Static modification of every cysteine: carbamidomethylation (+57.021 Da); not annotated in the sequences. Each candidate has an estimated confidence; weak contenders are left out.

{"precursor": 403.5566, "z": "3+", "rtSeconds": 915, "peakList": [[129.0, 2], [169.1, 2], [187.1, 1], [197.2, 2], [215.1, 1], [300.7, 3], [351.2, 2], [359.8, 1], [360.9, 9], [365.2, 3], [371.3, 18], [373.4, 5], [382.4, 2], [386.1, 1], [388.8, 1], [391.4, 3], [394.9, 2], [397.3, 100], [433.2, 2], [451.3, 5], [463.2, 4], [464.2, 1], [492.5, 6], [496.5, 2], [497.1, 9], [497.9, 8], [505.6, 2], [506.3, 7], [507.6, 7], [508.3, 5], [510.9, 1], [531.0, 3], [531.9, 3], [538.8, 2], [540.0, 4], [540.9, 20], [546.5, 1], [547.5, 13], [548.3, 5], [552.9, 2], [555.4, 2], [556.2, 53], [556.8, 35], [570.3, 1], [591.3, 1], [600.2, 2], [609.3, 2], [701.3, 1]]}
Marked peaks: 300.7 [y4²⁺], 371.3 [y9³⁺], 451.3 [y7²⁺], 463.2 [y3], 464.2 [y3 isotope], 507.6 [y8²⁺], 508.3 [b5], 547.5 [y9-H2O²⁺], 556.2 [y9²⁺], 600.2 [y4]
Assignment: PPLSITHCRK (prob. 99%)
Mods: only the fixed ones
Calculated monoisotopic mass: 1207.6496 Da
Precursor error: -1.3 ppm
Bonds covered: 6 of 9
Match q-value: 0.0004
Residues whose order the peaks leave open: S4-I5, C8-K10

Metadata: The sample: run type: standard; material: synthetic tryptic peptide pool. MS instrument: Orbitrap Fusion ETD | fragmentation: CID. Fragment tolerance: 0.5 m/z. Material: synthetic peptides.